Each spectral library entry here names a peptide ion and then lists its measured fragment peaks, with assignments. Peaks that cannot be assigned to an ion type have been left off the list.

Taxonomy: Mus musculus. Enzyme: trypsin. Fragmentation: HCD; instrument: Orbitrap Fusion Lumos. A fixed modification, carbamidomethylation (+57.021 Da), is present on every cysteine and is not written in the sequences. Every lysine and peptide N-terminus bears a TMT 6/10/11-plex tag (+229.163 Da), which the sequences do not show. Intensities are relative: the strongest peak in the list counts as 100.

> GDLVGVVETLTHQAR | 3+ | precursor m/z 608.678
158.092 1 y1-17
175.119 6 y1
187.144 3 TL-28 internal
201.123 2 DL-28 internal
215.139 1 TL internal
229.118 4 DL internal
230.170 4 intact tag
239.114 3 TH internal
246.156 3 y2
256.141 4 y4^2+
266.125 3 HQ internal
306.664 3 y5^2+
312.156 2 VET-18 internal
330.166 2 VET internal
357.189 2 y3-17
363.206 1 y6^2+
367.173 2 THQ internal
374.215 8 y3
402.219 19 b2
469.247 2 y8-18^2+
487.308 4 a3
494.248 3 y4-17
511.274 14 y4
515.303 30 b3
586.377 4 a4
595.296 3 y5-17
612.322 26 y5
614.372 19 b4
643.398 2 a5
671.393 100 b5
707.394 1 y6-18
708.378 1 y6-17
725.406 16 y6
742.467 17 a6
770.462 50 b6
808.443 3 y7-18
809.427 2 y7-17
826.454 30 y7
869.530 10 b7
937.486 8 y8-18
938.474 3 y8-17
955.496 33 y8
998.573 7 b8
1036.554 3 y9-18
1037.543 1 y9-17
1054.564 18 y9
1081.609 4 b9-18
1099.620 2 b9
1153.634 1 y10
1210.655 5 y11
Probability: 99%